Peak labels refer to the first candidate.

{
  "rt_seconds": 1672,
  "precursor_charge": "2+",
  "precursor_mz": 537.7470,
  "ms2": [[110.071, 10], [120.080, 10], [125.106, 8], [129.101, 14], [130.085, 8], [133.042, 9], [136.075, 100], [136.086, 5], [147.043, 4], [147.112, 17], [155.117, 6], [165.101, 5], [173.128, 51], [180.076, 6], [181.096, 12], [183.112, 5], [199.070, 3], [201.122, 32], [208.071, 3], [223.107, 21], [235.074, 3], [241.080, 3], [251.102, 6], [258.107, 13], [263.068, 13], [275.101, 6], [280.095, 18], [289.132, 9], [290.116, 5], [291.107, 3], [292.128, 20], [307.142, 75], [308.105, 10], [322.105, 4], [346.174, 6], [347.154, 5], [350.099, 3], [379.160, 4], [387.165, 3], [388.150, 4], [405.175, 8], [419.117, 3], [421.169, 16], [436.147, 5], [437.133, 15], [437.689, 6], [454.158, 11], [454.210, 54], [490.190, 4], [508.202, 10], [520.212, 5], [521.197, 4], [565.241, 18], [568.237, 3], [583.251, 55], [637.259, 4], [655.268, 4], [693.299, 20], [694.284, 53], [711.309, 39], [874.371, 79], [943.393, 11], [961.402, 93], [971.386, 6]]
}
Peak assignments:
y1+ +K	147.112
y2+ +C[Carbamidomethyl]	307.142
y3+ +F	454.210
y4+ +E	583.251
y4++	292.128
y5+ +Q	711.309
y6+ +Y	874.371
y6++	437.689
y7+ +S	961.402
b2+ +LS	201.122
y1-H2O+	129.101
y1-NH3+	130.085
y2-H2O+	289.132
y2-NH3+	290.116
y4-H2O+	565.241
y5-H2O+	693.299
y5-NH3+	694.284
y5-H2O++	347.154
y7-H2O+	943.393
b2-H2O+	183.112
b3-H2O+	346.174
a2+	173.128
int SY-CO	223.107
int SY	251.102
int QE	258.107
int FC[Carbamidomethyl]	308.105
int SYQ	379.160
int QEF-H2O	387.165
int QEF	405.175
int YQE	421.169
int SYQE	508.202
int YQEF	568.237
imm. F	120.080
imm. C(cam)	133.042
imm. Y	136.075
First choice: LSYQEFC[Carbamidomethyl]K, probability 99%
Modifications: carbamidomethylation on C7 | Formula: C48H71N11O15S | Cleavages seen: 7 of 7

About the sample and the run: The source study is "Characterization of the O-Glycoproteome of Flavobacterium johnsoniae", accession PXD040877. Sample species: Flavobacterium johnsoniae UW101. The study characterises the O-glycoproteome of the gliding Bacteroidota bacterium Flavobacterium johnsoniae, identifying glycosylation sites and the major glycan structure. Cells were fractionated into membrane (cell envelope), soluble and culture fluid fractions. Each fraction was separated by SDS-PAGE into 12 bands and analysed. The sample: strain: UW101; material: soluble fraction; extract: SDS-PAGE gel bands, trypsin digest. enzyme=trypsin. Spectra from Orbitrap Fusion Lumos.